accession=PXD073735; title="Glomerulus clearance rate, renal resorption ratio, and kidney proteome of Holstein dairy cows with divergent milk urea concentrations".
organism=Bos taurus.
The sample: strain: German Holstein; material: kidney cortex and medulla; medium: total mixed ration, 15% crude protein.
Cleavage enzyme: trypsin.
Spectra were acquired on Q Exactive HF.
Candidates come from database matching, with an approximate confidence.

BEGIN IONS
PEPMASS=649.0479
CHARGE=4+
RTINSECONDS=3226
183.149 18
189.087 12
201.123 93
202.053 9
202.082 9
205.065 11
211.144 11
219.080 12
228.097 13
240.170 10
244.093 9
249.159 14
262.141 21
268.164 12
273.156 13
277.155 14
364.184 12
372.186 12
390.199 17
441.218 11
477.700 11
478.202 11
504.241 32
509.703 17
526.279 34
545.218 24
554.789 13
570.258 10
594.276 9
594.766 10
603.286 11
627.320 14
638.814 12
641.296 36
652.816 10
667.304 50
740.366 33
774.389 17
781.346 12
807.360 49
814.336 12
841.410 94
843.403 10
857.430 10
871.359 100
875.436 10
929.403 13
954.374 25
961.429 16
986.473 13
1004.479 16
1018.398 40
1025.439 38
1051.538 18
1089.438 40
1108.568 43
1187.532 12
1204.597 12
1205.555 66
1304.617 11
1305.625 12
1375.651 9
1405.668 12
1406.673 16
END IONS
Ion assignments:
262.141: y2 +DK
390.199: y3 +Q
504.241: y4 +N
667.304: y5 +Y
814.336: y6 +M[Oxidation]
871.359: y7 +G
1018.398: y8 +M[Oxidation]
509.703: y8^2
1089.438: y9 +A
545.218: y9^2
594.766: y10^2 +V
201.123: b2 +TV
364.184: b3 +Y
1204.597: b10
1405.668: b13 +SGG
372.186: y3-H2O
807.360: y7-CH4SO
477.700: y8-CH4SO^2
1025.439: y9-CH4SO
202.082: int. SGG
478.202: y8-CH4SO^2+i
1406.673: b13+i
Peptide: TVYLVHNFTESGGVAM[Oxidation]GM[Oxidation]YNQDK
Posterior probability: 0.99
Calculated monoisotopic mass: 2592.1625 Da | Precursor error: +0.0 ppm | Bonds covered: 12 of 22 | Species: Bos taurus | Residues whose order the peaks leave open: T1-V2, L4-E10, S11-G13, D22-K23